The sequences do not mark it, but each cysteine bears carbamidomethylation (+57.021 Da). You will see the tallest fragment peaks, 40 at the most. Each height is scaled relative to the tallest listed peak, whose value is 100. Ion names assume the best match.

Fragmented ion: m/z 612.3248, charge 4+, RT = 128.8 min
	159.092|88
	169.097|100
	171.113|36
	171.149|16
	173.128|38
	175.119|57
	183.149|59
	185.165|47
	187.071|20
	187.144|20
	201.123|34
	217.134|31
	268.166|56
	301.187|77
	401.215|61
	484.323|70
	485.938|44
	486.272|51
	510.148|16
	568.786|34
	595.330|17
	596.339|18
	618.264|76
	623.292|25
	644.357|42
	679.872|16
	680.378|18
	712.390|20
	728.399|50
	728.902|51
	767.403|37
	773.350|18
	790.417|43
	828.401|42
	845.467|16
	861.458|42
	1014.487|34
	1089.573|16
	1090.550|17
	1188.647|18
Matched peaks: y_7 (790.417); y_8 +A (861.458); y_10 +DL (1089.573); y_11 +V (1188.647); y_12^2 +V (644.357); y_13^2 +A (679.872); y_14^2 +P (728.399); y_14^3 (485.938); a_2 (185.165); int VPA (268.166); y_14^3 M+1 (486.272); y_13^2 M+1 (680.378); y_14^2 M+1 (728.902)
Match: VLMQDFTGVPAVVDLAAMRDGIK - good, 90%
Mods: none; Molecular formula: C108H180N28O32S2; Error: -2.4 ppm; Intensity explained: 31%; Bond coverage: 7 of 22; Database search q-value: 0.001; Protein's organism: Ruegeria pomeroyi; Residues whose order the peaks leave open: V1-V9, D14-L15, A17-K23

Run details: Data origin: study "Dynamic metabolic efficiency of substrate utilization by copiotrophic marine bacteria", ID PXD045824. Species in the dataset: Alteromonas macleodii and Ruegeria pomeroyi DSS-3. Experimental condition: strain: DSS-3; material: cells; medium: acetate. The peptides result from digestion with trypsin. Note that the instrument was Orbitrap Fusion.